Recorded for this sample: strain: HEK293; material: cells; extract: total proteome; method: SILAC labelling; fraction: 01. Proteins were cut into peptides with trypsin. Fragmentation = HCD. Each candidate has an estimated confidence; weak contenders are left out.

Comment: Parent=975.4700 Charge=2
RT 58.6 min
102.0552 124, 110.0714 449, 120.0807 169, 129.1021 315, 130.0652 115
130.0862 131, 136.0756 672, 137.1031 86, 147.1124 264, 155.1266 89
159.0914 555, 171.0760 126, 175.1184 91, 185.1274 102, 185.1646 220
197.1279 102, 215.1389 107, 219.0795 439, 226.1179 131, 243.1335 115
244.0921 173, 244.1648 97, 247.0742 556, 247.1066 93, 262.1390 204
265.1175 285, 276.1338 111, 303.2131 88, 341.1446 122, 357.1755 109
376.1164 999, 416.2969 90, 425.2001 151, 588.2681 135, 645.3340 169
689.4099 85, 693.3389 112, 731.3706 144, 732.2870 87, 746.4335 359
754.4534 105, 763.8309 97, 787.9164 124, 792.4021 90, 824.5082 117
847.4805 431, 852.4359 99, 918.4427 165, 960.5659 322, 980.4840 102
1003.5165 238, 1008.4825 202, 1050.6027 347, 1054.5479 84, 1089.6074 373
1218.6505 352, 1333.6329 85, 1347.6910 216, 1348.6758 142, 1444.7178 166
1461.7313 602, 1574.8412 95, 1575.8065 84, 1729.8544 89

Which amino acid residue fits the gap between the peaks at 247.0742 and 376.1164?
Here the gap is 129.0422, a match for glutamate (E) with its residue mass of 129.0426.

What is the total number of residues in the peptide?
Residues: 16.

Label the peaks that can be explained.
147.11 = y1+ +K; 303.21 = y2+ +R; 416.30 = y3+ +L; 689.41 = y5+ +C[Carbamidomethyl]I; 746.43 = y6+ +G; 847.48 = y7+ +T; 960.57 = y8+ +L; 1089.61 = y9+ +E; 1218.65 = y10+ +E; 1347.69 = y11+ +E; 1461.73 = y12+ +N; 731.37 = y12++; 787.92 = y13++ +I; 852.44 = y14++ +E; 247.07 = b2+ +DM; 376.12 = b3+ +E; 732.29 = b6+ +INE; 129.10 = y1-H2O+; 130.09 = y1-NH3+; 1444.72 = y12-NH3+; 219.08 = a2+; 197.13 = internal LT-H2O; 215.14 = internal LT; 243.13 = internal EI; 244.09 = internal NE; 357.18 = internal EIN; 102.06 = imm. E

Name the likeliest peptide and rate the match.
DMEINEEELTGC[Carbamidomethyl]ILRK 0.99

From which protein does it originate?
ATPase family gene 2 protein homolog A (AFG2A, Q8NB90), residues 152 to 167.

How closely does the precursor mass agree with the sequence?
Compared with the calculated m/z (975.4690), the error amounts to +1.0 ppm.

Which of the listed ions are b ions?
b2, b3 and b6.

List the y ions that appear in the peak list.
y1, y2, y3, y5, y6, y7, y8, y9, y10, y11, y12, y13 and y14.